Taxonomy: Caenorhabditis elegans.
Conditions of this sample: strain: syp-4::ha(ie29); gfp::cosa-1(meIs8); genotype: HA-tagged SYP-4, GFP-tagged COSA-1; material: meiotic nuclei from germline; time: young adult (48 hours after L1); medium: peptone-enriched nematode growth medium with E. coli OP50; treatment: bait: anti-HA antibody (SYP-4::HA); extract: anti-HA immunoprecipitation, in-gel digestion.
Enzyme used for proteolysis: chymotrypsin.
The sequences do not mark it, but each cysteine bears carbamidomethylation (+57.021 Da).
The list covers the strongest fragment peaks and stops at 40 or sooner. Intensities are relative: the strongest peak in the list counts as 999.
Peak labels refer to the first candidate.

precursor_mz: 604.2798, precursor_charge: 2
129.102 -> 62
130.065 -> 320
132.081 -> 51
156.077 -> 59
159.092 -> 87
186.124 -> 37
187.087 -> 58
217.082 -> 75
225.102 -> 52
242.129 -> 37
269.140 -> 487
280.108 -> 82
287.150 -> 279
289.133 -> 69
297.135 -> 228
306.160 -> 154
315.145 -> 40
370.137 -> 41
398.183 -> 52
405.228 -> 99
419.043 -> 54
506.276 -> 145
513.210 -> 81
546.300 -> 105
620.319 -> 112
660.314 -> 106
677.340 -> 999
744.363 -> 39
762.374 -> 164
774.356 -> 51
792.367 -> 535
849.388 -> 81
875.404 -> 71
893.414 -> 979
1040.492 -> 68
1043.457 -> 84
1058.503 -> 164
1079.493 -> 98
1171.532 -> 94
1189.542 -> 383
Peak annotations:
immonium W: 159.092
internal TD: 217.082
a2: 287.150
y2-NH3: 289.133
b2-H2O: 297.135
y2: 306.160
b2: 315.145
b3-H2O: 398.183
y3: 405.228
y4: 506.276
b4-H2O: 513.210
y5: 620.319
y6-NH3: 660.314
y6: 677.340
y7-H2O: 774.356
y7: 792.367
y8-H2O: 875.404
y8: 893.414
b9-H2O: 1040.492
b9: 1058.503
y9: 1079.493
Proposed sequence: QWTDGNTVRM 0.99
Formula: C50H78N16O17S
Explained intensity: 66%
From protein: Vitellogenin-6 (vit-6, P18948)
Species: Caenorhabditis elegans
Observed mass: 1206.545 Da
Termini: one end was not made by the enzyme
Order not fixed by the main ion series: none